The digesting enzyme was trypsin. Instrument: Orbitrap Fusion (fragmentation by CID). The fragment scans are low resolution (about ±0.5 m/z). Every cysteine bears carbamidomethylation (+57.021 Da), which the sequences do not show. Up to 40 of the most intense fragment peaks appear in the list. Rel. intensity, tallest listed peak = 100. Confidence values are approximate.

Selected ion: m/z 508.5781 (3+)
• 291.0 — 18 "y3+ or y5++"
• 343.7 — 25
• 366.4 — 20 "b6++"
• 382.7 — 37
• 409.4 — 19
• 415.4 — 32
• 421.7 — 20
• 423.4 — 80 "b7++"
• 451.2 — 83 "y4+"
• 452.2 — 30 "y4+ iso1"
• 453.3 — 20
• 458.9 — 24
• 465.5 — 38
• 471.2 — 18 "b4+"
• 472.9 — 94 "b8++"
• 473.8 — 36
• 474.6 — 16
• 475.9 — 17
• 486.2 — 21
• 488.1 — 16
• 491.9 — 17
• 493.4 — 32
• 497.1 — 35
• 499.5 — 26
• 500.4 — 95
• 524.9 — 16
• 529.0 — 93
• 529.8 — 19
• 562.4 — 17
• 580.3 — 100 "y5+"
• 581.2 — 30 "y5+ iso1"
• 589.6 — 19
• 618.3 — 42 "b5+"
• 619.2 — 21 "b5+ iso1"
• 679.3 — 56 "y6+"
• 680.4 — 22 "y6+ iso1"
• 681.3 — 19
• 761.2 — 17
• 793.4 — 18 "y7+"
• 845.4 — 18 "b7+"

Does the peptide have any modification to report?
Yes, it bears oxidation on M5.

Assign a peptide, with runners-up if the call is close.
AHYVM(ox)LNVECSGK
Assignment confidence: very strong, 99%